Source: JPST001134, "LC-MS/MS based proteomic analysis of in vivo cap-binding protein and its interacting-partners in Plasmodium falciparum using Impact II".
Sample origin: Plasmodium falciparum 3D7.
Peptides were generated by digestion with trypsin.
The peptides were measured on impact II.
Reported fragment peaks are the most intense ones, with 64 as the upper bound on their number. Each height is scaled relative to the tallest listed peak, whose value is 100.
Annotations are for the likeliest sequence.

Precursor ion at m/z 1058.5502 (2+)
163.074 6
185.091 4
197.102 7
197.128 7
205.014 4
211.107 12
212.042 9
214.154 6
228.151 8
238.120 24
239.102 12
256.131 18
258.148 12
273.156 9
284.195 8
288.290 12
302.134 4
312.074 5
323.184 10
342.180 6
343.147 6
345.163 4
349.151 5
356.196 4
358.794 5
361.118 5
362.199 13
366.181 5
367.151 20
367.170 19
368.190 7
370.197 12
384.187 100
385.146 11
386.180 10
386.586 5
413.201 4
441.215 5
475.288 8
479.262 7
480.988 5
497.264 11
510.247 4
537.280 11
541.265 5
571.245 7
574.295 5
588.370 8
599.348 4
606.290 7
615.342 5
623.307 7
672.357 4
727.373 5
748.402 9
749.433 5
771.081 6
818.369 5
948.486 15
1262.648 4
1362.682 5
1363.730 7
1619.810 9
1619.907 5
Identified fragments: 362.199 y3 | 475.288 y4 | 588.370 y5 | 748.402 y6 | 948.486 y8 | 1362.682 y12 | 1619.810 y15 | 256.131 b2 | 384.187 b3 | 497.264 b4 | 258.148 y2-NH3 | 238.120 b2-H2O | 239.102 b2-NH3 | 366.181 b3-H2O | 479.262 b4-H2O | 623.307 b6-H2O | 356.196 a3 | 302.134 int. TEA | 361.118 int. EAC[Carbamidomethyl]
First choice: [Acetyl]-VNQIGSITEAIEAC[Carbamidomethyl]LLSQK
ID confidence: leaning, 80%
Competing matches: something unlisted (doubtful, 20%)